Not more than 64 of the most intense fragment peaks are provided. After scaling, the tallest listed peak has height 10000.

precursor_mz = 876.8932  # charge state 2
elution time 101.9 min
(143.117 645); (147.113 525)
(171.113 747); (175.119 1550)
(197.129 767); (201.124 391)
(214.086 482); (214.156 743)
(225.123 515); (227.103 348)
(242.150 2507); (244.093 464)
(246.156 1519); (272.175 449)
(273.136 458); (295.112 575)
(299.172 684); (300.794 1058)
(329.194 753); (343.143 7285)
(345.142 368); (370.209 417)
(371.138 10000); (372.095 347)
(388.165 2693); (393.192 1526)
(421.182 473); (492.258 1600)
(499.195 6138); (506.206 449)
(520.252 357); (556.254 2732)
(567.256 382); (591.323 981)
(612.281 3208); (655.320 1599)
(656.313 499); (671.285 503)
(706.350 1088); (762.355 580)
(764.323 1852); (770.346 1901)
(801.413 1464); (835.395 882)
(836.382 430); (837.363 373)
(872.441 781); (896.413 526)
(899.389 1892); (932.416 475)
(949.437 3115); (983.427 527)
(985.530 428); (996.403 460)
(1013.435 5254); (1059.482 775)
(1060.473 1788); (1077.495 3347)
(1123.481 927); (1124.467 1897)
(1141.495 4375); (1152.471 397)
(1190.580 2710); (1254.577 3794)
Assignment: C[+39.9949]GGLQLQNEDVYM[+15.9949]AR - 0.70
Neutral mass: 1751.772 Da
Marked peaks:
GL-CO internal	143.117
GL internal	171.113
y1	175.119
LQ-CO internal	214.156
LQ internal	242.150
NE internal	244.093
y2	246.156
GLQ internal	299.172
y3-CH4SO	329.194
a4	343.143
QLQ internal	370.209
b4	371.138
y3	393.192
y4-CH4SO	492.258
b5	499.195
y4	556.254
y5-CH4SO	591.323
b6	612.281
y5	655.320
y6-CH4SO	706.350
y6	770.346
y7-CH4SO	835.395
b8-H2O	836.382
b8-NH3	837.363
y7	899.389
y8-CH4SO	949.437
b9	983.427
y8-NH3	996.403
y8	1013.435
y9-CH4SO	1077.495
y9-H2O	1123.481
y9-NH3	1124.467
y9	1141.495
y10-CH4SO	1190.580
y10	1254.577

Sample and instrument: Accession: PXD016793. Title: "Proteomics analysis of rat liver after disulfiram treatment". Sampled organism(s): Rattus norvegicus. The sample: strain: Sprague-Dawley; material: liver; treatment: none (standard diet alone); dose: 0 mg/kg body weight; medium: standard diet; time: 12 weeks. Cleaved with trypsin. The measurements used Q Exactive as the mass spectrometer and HCD for fragmentation.